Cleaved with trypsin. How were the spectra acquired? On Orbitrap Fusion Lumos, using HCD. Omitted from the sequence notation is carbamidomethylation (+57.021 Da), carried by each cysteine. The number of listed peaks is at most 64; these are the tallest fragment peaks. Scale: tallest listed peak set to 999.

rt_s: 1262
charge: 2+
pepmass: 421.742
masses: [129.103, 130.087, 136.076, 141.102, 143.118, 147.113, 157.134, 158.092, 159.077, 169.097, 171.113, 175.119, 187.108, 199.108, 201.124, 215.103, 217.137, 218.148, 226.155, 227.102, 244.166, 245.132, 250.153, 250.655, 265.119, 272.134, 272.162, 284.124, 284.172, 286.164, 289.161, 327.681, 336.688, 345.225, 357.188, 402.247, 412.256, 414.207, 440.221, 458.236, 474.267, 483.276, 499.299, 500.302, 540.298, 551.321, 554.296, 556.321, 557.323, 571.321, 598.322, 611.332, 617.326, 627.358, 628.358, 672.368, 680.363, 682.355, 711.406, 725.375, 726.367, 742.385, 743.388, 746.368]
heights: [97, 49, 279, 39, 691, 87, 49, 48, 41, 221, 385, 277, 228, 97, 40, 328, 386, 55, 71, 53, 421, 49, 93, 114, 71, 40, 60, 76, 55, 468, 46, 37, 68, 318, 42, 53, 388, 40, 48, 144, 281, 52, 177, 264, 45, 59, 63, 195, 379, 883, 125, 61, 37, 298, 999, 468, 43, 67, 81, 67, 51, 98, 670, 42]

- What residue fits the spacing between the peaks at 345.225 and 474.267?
  Observed 129.042, residue mass 129.043, matched to glutamate (E).

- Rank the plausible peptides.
    AVTPEGIR | 98%

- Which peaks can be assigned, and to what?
  571.321 y5, 143.118 a2, 286.164 y5^2, 672.368 y6, 244.166 a3, 171.113 b2, 345.225 y3, 474.267 y4, 175.119 y1, 284.124 internal PEG, 336.688 y6^2, 554.296 y5-NH3, 272.162 b3, 158.092 y1-NH3, 327.681 y6-H2O^2